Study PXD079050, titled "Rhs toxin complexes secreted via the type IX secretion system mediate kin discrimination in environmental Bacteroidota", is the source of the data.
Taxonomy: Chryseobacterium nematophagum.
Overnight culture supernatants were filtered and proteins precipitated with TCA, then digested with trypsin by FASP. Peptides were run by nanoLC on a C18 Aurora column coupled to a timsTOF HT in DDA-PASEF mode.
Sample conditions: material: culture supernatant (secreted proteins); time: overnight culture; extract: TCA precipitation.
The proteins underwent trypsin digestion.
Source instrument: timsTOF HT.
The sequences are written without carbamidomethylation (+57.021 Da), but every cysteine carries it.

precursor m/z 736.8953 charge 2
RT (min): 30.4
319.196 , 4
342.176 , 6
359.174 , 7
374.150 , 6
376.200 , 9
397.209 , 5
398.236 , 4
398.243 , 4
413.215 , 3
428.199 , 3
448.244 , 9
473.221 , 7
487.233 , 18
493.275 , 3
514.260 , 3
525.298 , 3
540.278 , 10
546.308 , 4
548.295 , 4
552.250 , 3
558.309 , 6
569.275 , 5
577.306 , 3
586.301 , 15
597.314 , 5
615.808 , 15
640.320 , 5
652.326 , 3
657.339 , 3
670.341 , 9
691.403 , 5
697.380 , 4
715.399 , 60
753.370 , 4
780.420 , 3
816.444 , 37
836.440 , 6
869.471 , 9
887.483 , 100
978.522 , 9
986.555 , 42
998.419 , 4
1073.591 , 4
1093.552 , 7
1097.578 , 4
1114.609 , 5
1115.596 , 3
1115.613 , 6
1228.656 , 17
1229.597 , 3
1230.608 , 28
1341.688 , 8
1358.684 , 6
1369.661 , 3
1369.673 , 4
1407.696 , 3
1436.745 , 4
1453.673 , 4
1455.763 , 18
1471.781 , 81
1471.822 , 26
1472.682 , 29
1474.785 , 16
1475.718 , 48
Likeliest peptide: LMNQVATPAVETAK
Probability: 99%
Modified residues: none; Molecular formula: C63H109N17O21S; Calculated mass: 1471.7705 Da; Matched intensity: 48%; Cleavages seen: 8 of 13; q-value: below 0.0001; Neutral mass: 1471.776 Da
Explained peaks: 319.20 (y(3) +TAK), 448.24 (y(4) +E), 715.40 (y(7) +PAV), 816.44 (y(8) +T), 887.48 (y(9) +A), 986.56 (y(10) +V), 1114.61 (y(11) +Q), 1228.66 (y(12) +N), 359.17 (b(3) +LMN), 487.23 (b(4) +Q), 586.30 (b(5) +V), 657.34 (b(6) +A), 869.47 (y(9)-H2O), 1097.58 (y(11)-NH3), 1341.69 (y(13)-H2O), 569.28 (b(5)-NH3), 558.31 (a(5)), 342.18 (int NQV), 374.15 (int MNQ), 397.21 (int PAVE), 413.22 (int NQVA), 473.22 (int MNQV), 1115.61 (y(11) isotope)
Likely interfering peptide: KIHDAAMLFAQAR, charge 2, m/z 736.40; its peaks: 836.44 (y(7)), 978.52 (y(9)), 1093.55 (y(10)), 1230.61 (y(11))